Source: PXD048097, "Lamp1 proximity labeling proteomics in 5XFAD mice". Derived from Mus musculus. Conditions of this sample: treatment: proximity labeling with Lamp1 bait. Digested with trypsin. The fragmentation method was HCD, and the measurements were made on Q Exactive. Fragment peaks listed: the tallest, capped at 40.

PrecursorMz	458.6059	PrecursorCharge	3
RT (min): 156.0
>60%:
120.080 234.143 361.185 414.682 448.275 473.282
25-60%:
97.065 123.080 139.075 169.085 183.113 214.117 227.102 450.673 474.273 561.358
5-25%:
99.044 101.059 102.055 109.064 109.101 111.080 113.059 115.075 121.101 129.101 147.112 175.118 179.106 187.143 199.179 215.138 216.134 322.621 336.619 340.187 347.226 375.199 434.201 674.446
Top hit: VNFLPEIITLSK (0.99)
Mods: none
Molecular formula: C65H108N14O18
Monoisotopic mass: 1372.7966 Da
Precursor error: -0.5 ppm
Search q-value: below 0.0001
From protein: Cytoplasmic dynein 1 heavy chain 1 (Dync1h1, Q9JHU4)
Organism: Mus musculus
Residues whose order the peaks leave open: V1-N2, P5-E6
Peak assignments:
mz,ion
102.055,imm(E)
109.064,y2-NH3^2+
120.080,imm(F)
129.101,y1-H2O
147.112,y1
187.143,internal IT-CO
214.117,b2
215.138,internal IT
216.134,y2-H2O
227.102,internal PE
234.143,y2
340.187,internal LPE
347.226,y3
361.185,b3
375.199,internal NFL
448.275,y4
474.273,b4
561.358,y5
674.446,y6